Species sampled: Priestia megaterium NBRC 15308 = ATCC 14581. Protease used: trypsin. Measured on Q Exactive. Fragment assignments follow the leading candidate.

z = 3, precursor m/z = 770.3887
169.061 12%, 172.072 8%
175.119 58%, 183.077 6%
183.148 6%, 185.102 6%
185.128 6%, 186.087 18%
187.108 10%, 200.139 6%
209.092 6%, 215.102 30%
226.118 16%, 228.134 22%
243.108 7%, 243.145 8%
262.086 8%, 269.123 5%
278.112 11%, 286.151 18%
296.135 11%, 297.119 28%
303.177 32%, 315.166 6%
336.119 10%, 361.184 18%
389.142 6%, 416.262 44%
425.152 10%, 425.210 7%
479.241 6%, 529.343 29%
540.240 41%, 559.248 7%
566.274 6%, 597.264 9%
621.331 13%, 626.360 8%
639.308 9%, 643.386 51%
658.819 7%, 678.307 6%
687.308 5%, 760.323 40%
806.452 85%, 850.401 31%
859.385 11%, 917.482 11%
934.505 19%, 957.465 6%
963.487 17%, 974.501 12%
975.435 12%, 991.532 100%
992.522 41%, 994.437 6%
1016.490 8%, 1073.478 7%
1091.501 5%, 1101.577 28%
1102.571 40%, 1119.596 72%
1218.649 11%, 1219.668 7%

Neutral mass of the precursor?
Applying (m/z − 1.00728) × 3 yields 2308.144 Da.

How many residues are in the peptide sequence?
Number of residues: 20.

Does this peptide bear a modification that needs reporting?
Nope.

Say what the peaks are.
| m/z | ion |
|---|---|
| 175.119 | y1 |
| 183.077 | b2-H2O |
| 186.087 | AN internal |
| 187.108 | VD-CO internal |
| 200.139 | VQ-CO internal |
| 215.102 | VD internal |
| 228.134 | VQ internal |
| 243.145 | NK internal |
| 278.112 | YN internal |
| 286.151 | y2-NH3 |
| 297.119 | b3-H2O |
| 303.177 | y2 |
| 336.119 | DGY internal |
| 416.262 | y3 |
| 425.210 | b4-H2O |
| 529.343 | y4 |
| 540.240 | b5-H2O |
| 597.264 | b6-H2O |
| 626.360 | y5-NH3 |
| 643.386 | y5 |
| 760.323 | b7-H2O |
| 806.452 | y6 |
| 859.385 | b8-H2O |
| 917.482 | y7-NH3 |
| 934.505 | y7 |
| 974.501 | y8-NH3 |
| 991.532 | y8 |
| 1073.478 | b10-H2O |
| 1091.501 | b10 |
| 1102.571 | y9-NH3 |
| 1119.596 | y9 |
| 1218.649 | y10 |

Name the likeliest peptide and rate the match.
EANKDGYVDVVQGQYNLIQR
ID confidence: high

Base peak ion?
The annotation at m/z 991.532 is y8, which stands for the last 8 residues (GQYNLIQR), charge 1+.

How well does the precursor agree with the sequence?
Referenced to the computed m/z of 770.3889, the error is -0.2 ppm.